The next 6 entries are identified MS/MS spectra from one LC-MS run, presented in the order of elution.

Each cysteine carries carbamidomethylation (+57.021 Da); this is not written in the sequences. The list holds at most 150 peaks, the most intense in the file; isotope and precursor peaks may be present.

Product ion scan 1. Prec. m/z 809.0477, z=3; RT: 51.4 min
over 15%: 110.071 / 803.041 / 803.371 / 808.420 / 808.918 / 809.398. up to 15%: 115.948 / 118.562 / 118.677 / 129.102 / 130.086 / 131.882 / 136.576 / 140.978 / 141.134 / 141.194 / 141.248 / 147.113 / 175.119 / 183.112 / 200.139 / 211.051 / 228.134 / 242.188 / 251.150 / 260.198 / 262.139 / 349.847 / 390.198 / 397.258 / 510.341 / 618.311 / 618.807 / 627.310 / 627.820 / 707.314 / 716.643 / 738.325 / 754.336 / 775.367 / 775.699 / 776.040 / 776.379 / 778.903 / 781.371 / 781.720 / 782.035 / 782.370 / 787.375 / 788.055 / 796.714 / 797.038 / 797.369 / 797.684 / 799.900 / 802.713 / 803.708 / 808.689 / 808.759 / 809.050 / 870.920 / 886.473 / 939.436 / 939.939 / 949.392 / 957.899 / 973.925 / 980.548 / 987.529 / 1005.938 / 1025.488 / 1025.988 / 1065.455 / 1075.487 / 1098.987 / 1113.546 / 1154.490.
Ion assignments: y1 147.113, y2 260.198, y3 397.258, y4 510.341, y7 886.473, y8 987.529, y10++ 627.310, y15++ 870.920, y16++ 939.436, y18++ 1025.488, b2 228.134, b17++ 957.899, y1-H2O 129.102, y1-NH3 130.086, y2-H2O 242.188, y10-H2O++ 618.311, b7-NH3 738.325, b11-NH3 1154.490, b17-NH3++ 949.392, b18-NH3++ 1005.938, a2 200.139, precursor-H2O+++ 802.713, precursor-NH3+++ 803.041, internal-LH 251.150, immonium H 110.071, y10-H2O++ isotope 618.807, precursor-NH3+++ isotope 803.371, precursor-NH3+++ 2nd isotope 803.708, y16++ isotope 939.939, y18++ isotope 1025.988
Putative IDs:
1. QVM[Oxidation]TAHAEATDEHTNFDLHIK as its M+1 isotope 0.99
Calculated monoisotopic mass: 2423.1176 Da
Residues whose order the peaks leave open: Q1-V2, T4-A5, A7-D11, E12-H13, N15-D17

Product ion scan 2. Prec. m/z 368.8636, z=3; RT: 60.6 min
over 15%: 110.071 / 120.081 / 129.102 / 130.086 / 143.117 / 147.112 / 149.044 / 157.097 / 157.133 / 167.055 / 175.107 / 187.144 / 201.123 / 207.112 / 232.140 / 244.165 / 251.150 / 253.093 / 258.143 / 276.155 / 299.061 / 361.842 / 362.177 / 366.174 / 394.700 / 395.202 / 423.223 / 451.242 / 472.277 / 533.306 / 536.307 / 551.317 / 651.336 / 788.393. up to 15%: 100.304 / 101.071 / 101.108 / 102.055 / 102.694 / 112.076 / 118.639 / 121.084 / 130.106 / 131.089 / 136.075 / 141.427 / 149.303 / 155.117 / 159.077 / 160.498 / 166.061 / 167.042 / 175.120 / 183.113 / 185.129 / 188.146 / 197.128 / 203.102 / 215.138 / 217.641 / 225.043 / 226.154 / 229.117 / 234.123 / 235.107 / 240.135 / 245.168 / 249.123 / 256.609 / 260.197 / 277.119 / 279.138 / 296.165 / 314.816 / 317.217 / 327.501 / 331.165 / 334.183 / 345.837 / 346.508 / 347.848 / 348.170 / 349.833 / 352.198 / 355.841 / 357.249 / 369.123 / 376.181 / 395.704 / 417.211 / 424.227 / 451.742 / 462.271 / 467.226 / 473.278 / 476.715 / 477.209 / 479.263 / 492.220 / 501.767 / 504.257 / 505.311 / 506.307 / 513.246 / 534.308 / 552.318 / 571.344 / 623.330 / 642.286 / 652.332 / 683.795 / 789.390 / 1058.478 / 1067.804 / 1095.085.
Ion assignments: y1 147.112, y2 276.155, y3 423.223, y4 536.307, y5 651.336, y6 788.393, y6++ 394.700, y7++ 451.242, y8++ 501.767, b2 203.102, y1-H2O 129.102, y1-NH3 130.086, y2-H2O 258.143, a2 175.107, internal-TLH 352.198, internal-LHD 366.174, internal-TLHD 467.226, internal-LHDL 479.263, internal-HDLF 513.246, immonium K 101.108, immonium E 102.055, immonium H 110.071, immonium F 120.081, immonium F isotope 121.084, y1-H2O isotope 130.106, y1-NH3 isotope 131.089, y6++ isotope 395.202, y6++ 2nd isotope 395.704, y3 isotope 424.227, y7++ isotope 451.742, y6 isotope 789.390
Putative IDs:
1. TTLHDLFEK as its M+1 isotope 0.99
Calculated monoisotopic mass: 1102.5659 Da
Residues whose order the peaks leave open: none

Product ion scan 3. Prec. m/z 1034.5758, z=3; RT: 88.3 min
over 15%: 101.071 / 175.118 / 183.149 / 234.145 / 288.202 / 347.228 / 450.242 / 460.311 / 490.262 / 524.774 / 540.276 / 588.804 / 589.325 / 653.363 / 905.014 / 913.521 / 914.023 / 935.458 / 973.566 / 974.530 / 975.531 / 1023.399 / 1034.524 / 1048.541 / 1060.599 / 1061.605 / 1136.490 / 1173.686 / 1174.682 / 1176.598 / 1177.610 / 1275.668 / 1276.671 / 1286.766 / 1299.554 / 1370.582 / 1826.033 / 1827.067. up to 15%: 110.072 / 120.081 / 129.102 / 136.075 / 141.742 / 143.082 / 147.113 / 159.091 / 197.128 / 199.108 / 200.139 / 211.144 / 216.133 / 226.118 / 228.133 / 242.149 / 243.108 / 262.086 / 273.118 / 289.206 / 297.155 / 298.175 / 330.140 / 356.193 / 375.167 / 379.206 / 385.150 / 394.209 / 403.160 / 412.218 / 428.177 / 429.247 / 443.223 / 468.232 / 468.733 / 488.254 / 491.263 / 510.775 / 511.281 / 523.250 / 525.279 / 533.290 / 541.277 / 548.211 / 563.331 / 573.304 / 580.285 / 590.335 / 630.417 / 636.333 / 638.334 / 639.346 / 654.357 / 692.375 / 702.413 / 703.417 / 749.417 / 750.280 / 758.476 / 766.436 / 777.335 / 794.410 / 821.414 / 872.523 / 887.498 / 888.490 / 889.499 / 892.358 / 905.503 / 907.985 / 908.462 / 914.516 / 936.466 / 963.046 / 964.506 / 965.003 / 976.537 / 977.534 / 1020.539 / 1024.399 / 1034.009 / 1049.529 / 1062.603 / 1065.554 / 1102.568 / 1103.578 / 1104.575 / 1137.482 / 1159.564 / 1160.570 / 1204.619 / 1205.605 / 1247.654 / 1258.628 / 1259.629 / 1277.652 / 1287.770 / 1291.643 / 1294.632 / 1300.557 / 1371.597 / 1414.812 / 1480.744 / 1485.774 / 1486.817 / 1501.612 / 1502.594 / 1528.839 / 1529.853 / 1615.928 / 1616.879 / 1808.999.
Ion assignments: y1 147.113, y2 234.145, y3 347.228, y4 460.311, y6 630.417, y7 758.476, y8 872.523, y9 973.566, y10 1060.599, y11 1173.686, y12 1286.766, y13 1414.812, y17 1826.033, y17++ 913.521, y18++ 963.046, b2 242.149, b3 379.206, b4 450.242, b5 563.331, b6 692.375, b7 821.414, b8 935.458, b8++ 468.232, b9 1048.541, b9++ 524.774, b10 1176.598, b10++ 588.804, b11 1275.668, b11++ 638.334, b17++ 964.506, y1-H2O 129.102, y2-H2O 216.133, y17-NH3 1808.999, y17-NH3++ 905.014, b10-NH3 1159.564, b10-NH3++ 580.285, b11-NH3 1258.628, a9 1020.539, internal-PI-CO 183.149, internal-VP 197.128, internal-NL-CO 200.139, internal-PI 211.144, internal-NL 228.133, internal-NQ 243.108, internal-PIS 298.175, internal-SNQ 330.140, internal-NLQ 356.193, internal-PISN 412.218, internal-ISNQ 443.223, internal-PISNQ 540.276, internal-PISNQL 653.363, immonium Q 101.071, immonium H 110.072, b8++ isotope 468.733, b9++ isotope 525.279, internal-PISNQ isotope 541.277, y17++ isotope 914.023, b8 isotope 936.466, b17++ isotope 965.003, y10 isotope 1061.605, y10 2nd isotope 1062.603, b10-NH3 isotope 1160.570, y11 isotope 1174.682, b10 isotope 1177.610, b11-NH3 isotope 1259.629, b11 isotope 1276.671, y12 isotope 1287.770
Putative IDs:
1. LQHAIEENLQVPISNQLLSTNQGLLLSK as its M+1 isotope 0.99
Calculated monoisotopic mass: 3099.6928 Da
Residues whose order the peaks leave open: L1-Q2, P12-N15, G23-L24

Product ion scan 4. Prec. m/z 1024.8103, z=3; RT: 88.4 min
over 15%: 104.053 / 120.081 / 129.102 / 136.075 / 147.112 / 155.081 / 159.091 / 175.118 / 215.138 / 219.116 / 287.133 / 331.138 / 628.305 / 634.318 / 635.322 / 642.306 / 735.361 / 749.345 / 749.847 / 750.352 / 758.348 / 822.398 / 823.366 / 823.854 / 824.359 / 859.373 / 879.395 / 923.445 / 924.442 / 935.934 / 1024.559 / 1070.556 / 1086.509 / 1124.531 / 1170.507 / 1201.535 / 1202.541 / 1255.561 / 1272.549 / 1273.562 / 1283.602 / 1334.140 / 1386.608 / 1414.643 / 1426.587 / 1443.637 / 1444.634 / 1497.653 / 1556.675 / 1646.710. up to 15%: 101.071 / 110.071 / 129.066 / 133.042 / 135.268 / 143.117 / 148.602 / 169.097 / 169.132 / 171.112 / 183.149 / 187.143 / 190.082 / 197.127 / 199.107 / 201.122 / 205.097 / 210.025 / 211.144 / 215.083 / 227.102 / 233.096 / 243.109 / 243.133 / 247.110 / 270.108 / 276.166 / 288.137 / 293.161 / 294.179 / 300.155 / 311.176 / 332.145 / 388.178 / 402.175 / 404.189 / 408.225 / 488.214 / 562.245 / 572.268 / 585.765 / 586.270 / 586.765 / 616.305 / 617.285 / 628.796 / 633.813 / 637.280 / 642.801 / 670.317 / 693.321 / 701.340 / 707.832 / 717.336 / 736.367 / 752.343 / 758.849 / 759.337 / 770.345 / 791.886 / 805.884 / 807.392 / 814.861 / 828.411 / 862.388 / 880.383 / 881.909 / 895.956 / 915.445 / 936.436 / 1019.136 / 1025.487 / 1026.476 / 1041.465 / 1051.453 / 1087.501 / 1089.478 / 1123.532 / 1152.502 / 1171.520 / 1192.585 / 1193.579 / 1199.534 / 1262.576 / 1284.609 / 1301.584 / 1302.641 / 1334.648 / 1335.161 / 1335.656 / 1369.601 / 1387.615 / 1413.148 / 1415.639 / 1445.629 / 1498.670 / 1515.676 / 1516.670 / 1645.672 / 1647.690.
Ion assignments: y1 147.112, y2 294.179, y3 408.225, y5 634.318, y6 735.361, y7 822.398, y8 923.445, y9 1086.509, y10 1201.535, y11 1272.549, y12 1386.608, y13 1443.637, b2 243.133, b5 637.280, b7 879.395, b8 1026.476, b10 1170.507, b10++ 585.765, b11 1283.602, b11++ 642.306, b12 1414.643, b12++ 707.832, b13 1515.676, b13++ 758.348, b17++ 935.934, y1-H2O 129.102, y5-H2O 616.305, y5-NH3 617.285, y11-NH3 1255.561, y12-NH3 1369.601, y13-NH3 1426.587, y14-NH3++ 770.345, b10-H2O 1152.502, b13-H2O++ 749.345, b14-H2O++ 805.884, a2 215.138, internal-GL-CO 143.117, internal-GL 171.112, internal-TP 199.107, internal-MT-H2O 215.083, internal-PE 227.102, internal-MT 233.096, internal-GNA 243.109, internal-PENF 488.214, immonium M 104.053, immonium H 110.071, immonium F 120.081, immonium C(cam) 133.042, immonium Y 136.075, b10++ isotope 586.270, y5 isotope 635.322, y6 isotope 736.367, b13-H2O++ isotope 749.847, b13-H2O++ 2nd isotope 750.352, b13++ isotope 758.849, y8 isotope 924.442, b17++ isotope 936.436, b10 isotope 1171.520, y10 isotope 1202.541, y11 isotope 1273.562, b11 isotope 1284.609, y12 isotope 1387.615, b12 isotope 1415.639, y13 isotope 1444.634, y13 2nd isotope 1445.629, b13 isotope 1516.670
Putative IDs:
1. LECPHLEFSGLMTIGNADYTSTPENFK as its M+1 isotope 0.99
Calculated monoisotopic mass: 3070.4052 Da
Residues whose order the peaks leave open: L1-E2, C3-H5, L6-E7, S9-G10, P23-E24

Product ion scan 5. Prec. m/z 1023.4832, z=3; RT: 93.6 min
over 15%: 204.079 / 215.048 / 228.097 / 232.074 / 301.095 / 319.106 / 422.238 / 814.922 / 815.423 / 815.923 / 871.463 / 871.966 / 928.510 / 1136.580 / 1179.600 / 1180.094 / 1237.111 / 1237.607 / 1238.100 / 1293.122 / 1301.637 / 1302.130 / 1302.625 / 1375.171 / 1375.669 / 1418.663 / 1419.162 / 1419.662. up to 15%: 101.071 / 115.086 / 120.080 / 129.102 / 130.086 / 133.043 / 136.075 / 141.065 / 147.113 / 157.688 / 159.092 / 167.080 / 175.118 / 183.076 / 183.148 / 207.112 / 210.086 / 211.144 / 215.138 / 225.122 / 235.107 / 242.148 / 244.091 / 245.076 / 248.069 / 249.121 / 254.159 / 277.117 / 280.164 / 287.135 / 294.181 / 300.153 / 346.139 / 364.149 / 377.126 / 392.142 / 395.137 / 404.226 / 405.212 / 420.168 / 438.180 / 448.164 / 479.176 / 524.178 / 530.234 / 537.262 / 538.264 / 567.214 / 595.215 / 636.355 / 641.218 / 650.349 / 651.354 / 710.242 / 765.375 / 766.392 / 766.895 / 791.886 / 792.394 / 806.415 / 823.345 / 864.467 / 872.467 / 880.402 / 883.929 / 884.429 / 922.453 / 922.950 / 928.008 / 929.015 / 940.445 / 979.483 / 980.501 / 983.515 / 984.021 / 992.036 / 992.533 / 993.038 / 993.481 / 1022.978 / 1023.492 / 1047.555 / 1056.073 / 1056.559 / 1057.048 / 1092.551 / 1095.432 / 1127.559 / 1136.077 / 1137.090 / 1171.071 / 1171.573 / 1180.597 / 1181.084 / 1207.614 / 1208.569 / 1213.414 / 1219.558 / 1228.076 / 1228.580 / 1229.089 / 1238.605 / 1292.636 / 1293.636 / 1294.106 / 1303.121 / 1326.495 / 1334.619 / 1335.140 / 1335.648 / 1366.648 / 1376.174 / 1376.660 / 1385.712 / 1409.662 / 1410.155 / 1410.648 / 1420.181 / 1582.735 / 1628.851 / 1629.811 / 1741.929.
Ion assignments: y1 147.113, y2 294.181, y3 422.238, y4 537.262, y5 650.349, y6 765.375, y7 880.402, y8 993.481, y9 1092.551, y12++ 766.392, y13 1628.851, y13++ 814.922, y14 1741.929, y14++ 871.463, y15++ 928.008, y16++ 992.036, y17++ 1056.073, y18++ 1136.077, y19++ 1179.600, y20++ 1237.111, y21++ 1301.637, y22++ 1375.171, y23++ 1418.663, b2 232.074, b3 319.106, b5 595.215, b6 710.242, b10 1213.414, b11 1326.495, y1-H2O 129.102, y1-NH3 130.086, y3-H2O 404.226, y3-NH3 405.212, y13-NH3++ 806.415, y16-NH3++ 983.515, y17-NH3++ 1047.555, y18-NH3++ 1127.559, y19-NH3++ 1171.071, y20-NH3++ 1228.580, y21-H2O++ 1292.636, y21-NH3++ 1293.122, y22-NH3++ 1366.648, y23-H2O++ 1409.662, b3-H2O 301.095, b4-H2O 448.164, a2 204.079, internal-LP-CO 183.148, internal-SF-CO 207.112, internal-LP 211.144, internal-SF 235.107, internal-QL 242.148, internal-DQ 244.091, internal-ED 245.076, internal-CS 248.069, internal-FE-CO 249.121, internal-PR 254.159, internal-FE 277.117, internal-SFE-H2O 346.139, internal-SFE 364.149, internal-CSF-H2O 377.126, internal-FED 392.142, internal-CSF 395.137, internal-SFED 479.176, internal-CSFE 524.178, internal-CQQL 530.234, internal-PRPWV 636.355, immonium Q 101.071, immonium F 120.080, immonium C(cam) 133.043, immonium W 159.092, y4 isotope 538.264, y5 isotope 651.354, y12++ isotope 766.895, y13++ isotope 815.423, y13++ 2nd isotope 815.923, y14++ isotope 871.966, y14++ 2nd isotope 872.467, y15++ isotope 928.510, y15++ 2nd isotope 929.015, y16-NH3++ isotope 984.021, y16++ isotope 992.533, y16++ 2nd isotope 993.038, y18++ isotope 1136.580, y18++ 2nd isotope 1137.090, y19-NH3++ isotope 1171.573, y19++ isotope 1180.094, y19++ 2nd isotope 1180.597, y20-NH3++ isotope 1229.089, y20++ isotope 1237.607, y20++ 2nd isotope 1238.100, y20++ 3rd isotope 1238.605, y21++ isotope 1302.130, y21++ 2nd isotope 1302.625, y21++ 3rd isotope 1303.121, y22++ isotope 1375.669, y22++ 2nd isotope 1376.174, y23-H2O++ isotope 1410.155, y23-H2O++ 2nd isotope 1410.648, y23++ isotope 1419.162, y23++ 2nd isotope 1419.662
Putative IDs:
1. ACSFEDSCQQLLPRPWVIDDLDQFK as its M+1 isotope 0.99
Calculated monoisotopic mass: 3066.4215 Da
Residues whose order the peaks leave open: A1-C2, R14-W16

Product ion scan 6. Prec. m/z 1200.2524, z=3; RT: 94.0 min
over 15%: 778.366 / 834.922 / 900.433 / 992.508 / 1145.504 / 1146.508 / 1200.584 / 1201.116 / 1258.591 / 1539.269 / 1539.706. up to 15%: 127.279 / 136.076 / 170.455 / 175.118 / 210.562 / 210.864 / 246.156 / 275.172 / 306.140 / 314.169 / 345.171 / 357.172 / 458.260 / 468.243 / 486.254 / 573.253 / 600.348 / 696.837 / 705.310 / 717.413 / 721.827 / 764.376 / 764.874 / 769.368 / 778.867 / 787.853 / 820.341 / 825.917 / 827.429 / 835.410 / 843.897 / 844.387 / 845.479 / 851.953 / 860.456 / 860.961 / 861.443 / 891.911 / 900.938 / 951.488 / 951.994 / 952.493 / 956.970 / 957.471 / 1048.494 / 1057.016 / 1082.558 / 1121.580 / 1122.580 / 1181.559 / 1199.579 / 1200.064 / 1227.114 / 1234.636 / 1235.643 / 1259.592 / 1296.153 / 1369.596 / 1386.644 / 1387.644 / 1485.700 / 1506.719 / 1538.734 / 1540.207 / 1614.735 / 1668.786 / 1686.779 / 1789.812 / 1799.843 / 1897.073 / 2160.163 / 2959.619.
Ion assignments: y1 175.118, y2 246.156, y6 705.310, y7 820.341, y10 1145.504, y10++ 573.253, y11 1258.591, y12 1386.644, y13 1485.700, y14 1614.735, b11 1181.559, b13++ 696.837, b14++ 778.366, b15++ 834.922, b16 1799.843, b16++ 900.433, b17++ 956.970, b18++ 992.508, b19++ 1057.016, b22++ 1227.114, y12-NH3 1369.596, y15-NH3 1668.786, b14-NH3 1538.734, b14-H2O++ 769.368, b15-H2O++ 825.917, b16-NH3++ 891.911, b19-NH3++ 1048.494, internal-LAE 314.169, internal-EVQ 357.172, immonium Y 136.076, b14++ isotope 778.867, b16++ isotope 900.938, b17++ isotope 957.471, y10 isotope 1146.508, y11 isotope 1259.592, y12 isotope 1387.644
Putative IDs:
1. LILGTHTSDNEPNYLMLAEVQLPLDDTENDAR as its M+1 isotope 0.90
Calculated monoisotopic mass: 3596.7305 Da
Residues whose order the peaks leave open: L1-E11, P12-N13, P23-D25, T27-D30

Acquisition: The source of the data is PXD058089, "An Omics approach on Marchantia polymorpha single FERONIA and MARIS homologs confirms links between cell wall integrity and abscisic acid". The sample analysed here came from Marchantia polymorpha. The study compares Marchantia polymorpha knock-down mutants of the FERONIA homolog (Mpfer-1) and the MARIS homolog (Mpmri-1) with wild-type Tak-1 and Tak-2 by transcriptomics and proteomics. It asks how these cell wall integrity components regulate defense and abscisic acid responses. Sample details: run type: fraction series; material: thallus with rhizoids; pooled conditions: Tak-1, Tak-2, Mpfer-1, Mpmri-1; extract: strong cation exchange fractionation; fraction: SCX fraction 8. enzyme=trypsin. Instrument: Q Exactive Plus; fragmentation: HCD.